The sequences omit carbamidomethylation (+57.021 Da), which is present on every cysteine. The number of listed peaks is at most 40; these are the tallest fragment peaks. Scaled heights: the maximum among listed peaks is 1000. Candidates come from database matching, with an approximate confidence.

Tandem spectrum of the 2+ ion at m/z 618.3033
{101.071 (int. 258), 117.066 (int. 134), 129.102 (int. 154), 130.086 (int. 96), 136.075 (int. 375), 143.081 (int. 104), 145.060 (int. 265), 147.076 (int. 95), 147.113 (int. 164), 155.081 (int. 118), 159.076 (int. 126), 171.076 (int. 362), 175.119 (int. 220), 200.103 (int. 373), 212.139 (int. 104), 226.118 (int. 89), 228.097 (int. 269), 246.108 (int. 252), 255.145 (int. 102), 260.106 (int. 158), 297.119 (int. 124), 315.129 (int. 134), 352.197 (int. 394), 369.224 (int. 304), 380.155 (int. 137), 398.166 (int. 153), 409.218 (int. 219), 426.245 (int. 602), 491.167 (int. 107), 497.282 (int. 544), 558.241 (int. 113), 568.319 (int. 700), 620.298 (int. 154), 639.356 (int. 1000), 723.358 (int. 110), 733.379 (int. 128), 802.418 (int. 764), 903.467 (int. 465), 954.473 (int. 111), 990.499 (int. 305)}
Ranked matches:
1. SGTSTYAAAGPPR, probability 0.99
Mods: none; Elemental formula: C52H82N16O19; Calculated mass: 1234.5942 Da; Intensity explained: 76%; Bond coverage: 10 of 12; Observed mass: 1234.592 Da
Peak identities: 117.066 a2 | 136.075 immonium Y | 143.081 int. AA | 145.060 b2 | 155.081 int. GP | 159.076 int. GT | 175.119 y1 | 200.103 int. AAG | 226.118 int. AGP | 228.097 b3-H2O | 246.108 b3 | 255.145 y2-NH3 | 315.129 b4-H2O | 352.197 y3-NH3 | 369.224 y3 | 409.218 y4-NH3 | 426.245 y4 | 497.282 y5 | 568.319 y6 | 639.356 y7 | 802.418 y8 | 903.467 y9 | 990.499 y10

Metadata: Organism: Rattus norvegicus. Sample details: method: nanoLC-MS/MS, data-dependent acquisition, label-free. Digestion: trypsin.